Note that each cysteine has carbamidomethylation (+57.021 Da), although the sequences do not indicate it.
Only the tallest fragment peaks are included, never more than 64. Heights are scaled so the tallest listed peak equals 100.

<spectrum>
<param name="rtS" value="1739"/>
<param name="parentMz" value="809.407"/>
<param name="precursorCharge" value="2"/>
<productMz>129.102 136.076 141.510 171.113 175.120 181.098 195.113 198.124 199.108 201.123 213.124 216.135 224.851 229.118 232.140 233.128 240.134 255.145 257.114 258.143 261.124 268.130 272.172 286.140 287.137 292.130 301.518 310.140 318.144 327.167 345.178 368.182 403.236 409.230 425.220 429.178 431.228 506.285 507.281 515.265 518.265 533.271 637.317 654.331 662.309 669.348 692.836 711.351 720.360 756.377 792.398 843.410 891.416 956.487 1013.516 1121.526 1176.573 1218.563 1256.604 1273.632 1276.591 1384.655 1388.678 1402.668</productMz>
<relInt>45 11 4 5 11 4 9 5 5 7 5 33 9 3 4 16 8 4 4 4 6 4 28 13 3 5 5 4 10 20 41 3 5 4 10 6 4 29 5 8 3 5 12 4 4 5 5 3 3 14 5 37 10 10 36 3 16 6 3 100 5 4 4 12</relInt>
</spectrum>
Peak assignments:
175.120  y1 +R
272.172  y2 +P
409.230  y3 +H
506.285  y4 +P
669.348  y5 +Y
756.377  y6 +S
843.410  y7 +S
956.487  y8 +L
1013.516  y9 +G
1176.573  y10 +Y
1273.632  y11 +P
637.317  y11++
1402.668  y12 +E
216.135  b2 +SK
345.178  b3 +E
662.309  b6 +PYG
255.145  y2-NH3
1256.604  y11-NH3
1384.655  y12-H2O
692.836  y12-H2O++
198.124  b2-H2O
199.108  b2-NH3
327.167  b3-H2O
171.113  int GL
201.123  int LS
233.128  int PY-CO
240.134  int KE-H2O
258.143  int KE
261.124  int PY
318.144  int PYG
431.228  int PYGL
136.076  imm(Y)
Rank 1: SKEPYGLSSYPHPR [0.99]
Modified residues: none
Calculated mass: 1616.7947 Da
Matched intensity: 71%
Bonds covered: 12 of 13
Protein: Pyruvate dehydrogenase E1 component (aceE, A0ABY6I4J5)
Taxon: Streptomyces peucetius
Residues the ladder does not order: S1-K2

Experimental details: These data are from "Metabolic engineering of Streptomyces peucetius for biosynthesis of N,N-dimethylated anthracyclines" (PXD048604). Sample organism: Streptomyces peucetius subsp. caesius. Peptides were produced with trypsin as the protease. Measured on Q Exactive HF (HCD).